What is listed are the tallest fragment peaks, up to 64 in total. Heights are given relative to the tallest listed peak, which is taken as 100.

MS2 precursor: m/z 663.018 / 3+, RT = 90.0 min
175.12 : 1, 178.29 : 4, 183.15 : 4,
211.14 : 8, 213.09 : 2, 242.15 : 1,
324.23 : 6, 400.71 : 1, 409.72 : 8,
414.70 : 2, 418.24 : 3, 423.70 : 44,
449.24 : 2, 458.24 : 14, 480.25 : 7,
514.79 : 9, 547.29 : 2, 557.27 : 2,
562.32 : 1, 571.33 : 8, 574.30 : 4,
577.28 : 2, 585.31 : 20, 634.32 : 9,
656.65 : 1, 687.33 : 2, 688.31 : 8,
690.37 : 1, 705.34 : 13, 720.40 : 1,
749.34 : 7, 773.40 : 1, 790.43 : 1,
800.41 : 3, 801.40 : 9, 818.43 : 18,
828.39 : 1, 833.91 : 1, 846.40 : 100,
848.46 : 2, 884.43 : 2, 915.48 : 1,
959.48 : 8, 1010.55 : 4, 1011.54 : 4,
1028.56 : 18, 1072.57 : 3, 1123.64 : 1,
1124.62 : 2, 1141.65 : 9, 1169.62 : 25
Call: QLAFNMLPLLPDSEGSVR
Confidence in the match: confident, 99%
Other contenders: none close
Formula: C88H143N23O27S
Explained intensity: 86%
Backbone bonds with an ion: 12 of 17
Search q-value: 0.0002
Protein match: USG-1 protein (usg, P08390)
Location: 194-211
Species: Escherichia coli
Neutral mass: 1986.032 Da
Order not fixed by the main ion series: Q1-L2, A3-N5, G15-V17
Ions assigned:
y1 175.12
LP-CO internal 183.15
LP internal 211.14
PD internal 213.09
b2 242.15
LPL internal 324.23
y8-H2O^2+ 414.70
y4 418.24
y8^2+ 423.70
y9^2+ 480.25
y5 547.29
b5-NH3 557.27
b5 574.30
y11^2+ 585.31
y6 634.32
b6-H2O 687.33
b6-NH3 688.31
b6 705.34
y7 749.34
a7 790.43
b7-H2O 800.41
b7-NH3 801.40
b7 818.43
y8-H2O 828.39
y8 846.40
b8 915.48
y9 959.48
b9-H2O 1010.55
b9-NH3 1011.54
b9 1028.56
y10 1072.57
b10-H2O 1123.64
b10-NH3 1124.62
b10 1141.65
y11 1169.62

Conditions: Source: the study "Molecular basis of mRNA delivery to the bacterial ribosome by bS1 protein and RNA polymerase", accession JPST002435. The sample material stems from Escherichia coli. Recorded for this sample: fraction: peptide SEC fraction 8. The digest was prepared with trypsin. The instrument in this experiment was Orbitrap Fusion Lumos; ions were fragmented by HCD.